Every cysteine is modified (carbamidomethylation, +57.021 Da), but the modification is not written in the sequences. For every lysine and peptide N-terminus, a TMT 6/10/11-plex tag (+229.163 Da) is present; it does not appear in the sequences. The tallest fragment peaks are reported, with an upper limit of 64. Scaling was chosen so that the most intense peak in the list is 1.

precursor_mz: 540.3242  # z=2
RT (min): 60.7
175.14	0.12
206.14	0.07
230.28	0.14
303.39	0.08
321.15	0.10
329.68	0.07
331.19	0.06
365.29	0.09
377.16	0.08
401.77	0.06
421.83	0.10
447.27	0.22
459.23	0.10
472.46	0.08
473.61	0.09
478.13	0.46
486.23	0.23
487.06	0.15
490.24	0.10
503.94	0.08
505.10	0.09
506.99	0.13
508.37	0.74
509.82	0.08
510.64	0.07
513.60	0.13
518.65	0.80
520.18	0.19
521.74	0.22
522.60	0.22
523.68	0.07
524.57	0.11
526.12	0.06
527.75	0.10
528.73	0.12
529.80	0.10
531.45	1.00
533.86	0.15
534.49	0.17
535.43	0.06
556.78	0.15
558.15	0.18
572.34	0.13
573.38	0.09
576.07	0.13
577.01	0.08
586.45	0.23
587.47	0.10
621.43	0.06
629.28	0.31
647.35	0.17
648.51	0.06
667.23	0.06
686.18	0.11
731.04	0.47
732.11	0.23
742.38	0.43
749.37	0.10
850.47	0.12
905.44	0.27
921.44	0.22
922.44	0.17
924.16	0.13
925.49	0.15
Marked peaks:
175.14 y1
331.19 b1
459.23 b2
531.45 parent-H2O²⁺
558.15 b3
621.43 y5
629.28 b4
742.38 b5
749.37 y6
905.44 b6
Assignment: TQVALYR [firm]
Formula: C46[13C]4H83N12[15N]O13
Calculated mass: 1078.6338 Da
Bond coverage: 6 of 6
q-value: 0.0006
Neutral mass: 1078.634 Da
Order not fixed by the main ion series: none

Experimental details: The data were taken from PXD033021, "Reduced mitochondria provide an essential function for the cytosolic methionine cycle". Sample origin: Paratrimastix pyriformis. Recorded for this sample: material: cells; tmt channels: differential centrifugation subcellular fractions (LOPIT). The proteins were cleaved with trypsin. How were the spectra acquired? On Orbitrap Fusion, using CID. MS2 resolution: low (0.5 m/z tolerance).